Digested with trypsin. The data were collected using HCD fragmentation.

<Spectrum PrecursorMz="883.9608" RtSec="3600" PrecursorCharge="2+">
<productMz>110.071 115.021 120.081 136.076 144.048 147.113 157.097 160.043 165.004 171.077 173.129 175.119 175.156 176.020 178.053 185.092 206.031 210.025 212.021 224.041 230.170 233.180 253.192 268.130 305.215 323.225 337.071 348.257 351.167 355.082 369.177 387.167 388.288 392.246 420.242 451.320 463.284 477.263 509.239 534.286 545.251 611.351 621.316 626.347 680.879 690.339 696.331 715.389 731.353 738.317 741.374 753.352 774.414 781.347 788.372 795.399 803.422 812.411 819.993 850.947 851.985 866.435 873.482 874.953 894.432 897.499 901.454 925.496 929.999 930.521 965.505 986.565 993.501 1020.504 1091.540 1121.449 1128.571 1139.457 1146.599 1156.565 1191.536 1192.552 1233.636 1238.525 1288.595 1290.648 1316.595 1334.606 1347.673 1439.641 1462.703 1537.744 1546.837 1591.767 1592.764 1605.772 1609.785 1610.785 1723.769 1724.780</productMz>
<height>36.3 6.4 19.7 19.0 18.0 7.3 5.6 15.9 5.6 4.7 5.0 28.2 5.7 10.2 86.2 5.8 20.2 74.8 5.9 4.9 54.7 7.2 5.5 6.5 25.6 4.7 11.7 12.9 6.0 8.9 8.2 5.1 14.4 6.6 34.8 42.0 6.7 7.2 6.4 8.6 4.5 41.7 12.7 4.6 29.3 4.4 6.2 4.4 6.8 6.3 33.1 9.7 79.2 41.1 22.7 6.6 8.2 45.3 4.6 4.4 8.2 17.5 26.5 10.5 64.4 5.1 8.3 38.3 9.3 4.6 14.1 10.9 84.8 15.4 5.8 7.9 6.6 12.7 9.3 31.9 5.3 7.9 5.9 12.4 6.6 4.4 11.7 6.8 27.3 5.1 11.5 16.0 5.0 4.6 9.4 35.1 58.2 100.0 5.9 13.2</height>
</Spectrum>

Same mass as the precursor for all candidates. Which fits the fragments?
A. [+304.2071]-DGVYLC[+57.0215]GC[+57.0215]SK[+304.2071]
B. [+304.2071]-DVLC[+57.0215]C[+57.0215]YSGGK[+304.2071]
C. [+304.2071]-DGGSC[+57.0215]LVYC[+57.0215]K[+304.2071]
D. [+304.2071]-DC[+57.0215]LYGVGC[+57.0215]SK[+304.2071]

C, that is, [+304.2071]-DGGSC[+57.0215]LVYC[+57.0215]K[+304.2071]. Matched b and y ions by option: 6 for A, 4 for B, 18 for C and 4 for D.

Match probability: 0.99
Interpreted peaks:
mz,ion
993.501,b7
774.414,y3
894.432,b6
451.320,y1
611.351,y2
781.347,b5
420.242,b1
1156.565,b8
1347.673,y9
873.482,y4
305.215,tag ion
136.076,Y immonium
866.435,a6
965.505,a7
621.316,b4
1316.595,b9
986.565,y5
874.953,parent-H2O 2+
753.352,a5
1146.599,y6
534.286,b3
477.263,b2
392.246,a1
1288.595,a9
1128.571,a8
1233.636,y7
1290.648,y8